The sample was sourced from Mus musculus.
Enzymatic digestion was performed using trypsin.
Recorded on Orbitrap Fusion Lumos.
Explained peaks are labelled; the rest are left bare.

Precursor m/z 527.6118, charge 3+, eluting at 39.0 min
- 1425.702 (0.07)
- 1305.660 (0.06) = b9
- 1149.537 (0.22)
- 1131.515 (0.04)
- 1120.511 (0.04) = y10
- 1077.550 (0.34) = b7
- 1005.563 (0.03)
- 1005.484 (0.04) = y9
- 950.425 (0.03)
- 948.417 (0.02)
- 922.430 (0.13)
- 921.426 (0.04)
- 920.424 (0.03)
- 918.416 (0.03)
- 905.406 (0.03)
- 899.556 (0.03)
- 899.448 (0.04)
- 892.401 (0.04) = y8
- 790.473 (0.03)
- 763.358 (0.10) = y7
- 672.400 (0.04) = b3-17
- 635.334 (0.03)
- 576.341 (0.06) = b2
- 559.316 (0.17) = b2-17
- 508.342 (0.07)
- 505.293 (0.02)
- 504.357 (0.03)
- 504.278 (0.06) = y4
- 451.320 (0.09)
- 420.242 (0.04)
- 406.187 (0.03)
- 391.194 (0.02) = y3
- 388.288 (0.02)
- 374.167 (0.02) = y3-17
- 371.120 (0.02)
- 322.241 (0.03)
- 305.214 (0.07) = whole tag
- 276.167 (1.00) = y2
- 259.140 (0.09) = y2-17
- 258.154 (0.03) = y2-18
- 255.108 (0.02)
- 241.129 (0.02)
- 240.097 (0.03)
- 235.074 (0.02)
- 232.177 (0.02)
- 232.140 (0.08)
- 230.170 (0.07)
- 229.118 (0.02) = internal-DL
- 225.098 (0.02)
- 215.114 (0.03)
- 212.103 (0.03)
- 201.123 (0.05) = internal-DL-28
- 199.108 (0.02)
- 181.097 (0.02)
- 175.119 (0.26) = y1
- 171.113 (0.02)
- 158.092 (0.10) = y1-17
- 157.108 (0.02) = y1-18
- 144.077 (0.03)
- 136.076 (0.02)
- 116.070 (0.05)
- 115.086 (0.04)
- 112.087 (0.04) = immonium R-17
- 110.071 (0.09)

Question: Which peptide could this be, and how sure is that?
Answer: (tmtpro)-RDLEGSDIDTR (secure)

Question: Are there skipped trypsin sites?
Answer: It contains 1, located after R1.

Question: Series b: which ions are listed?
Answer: b2, b7 and b9.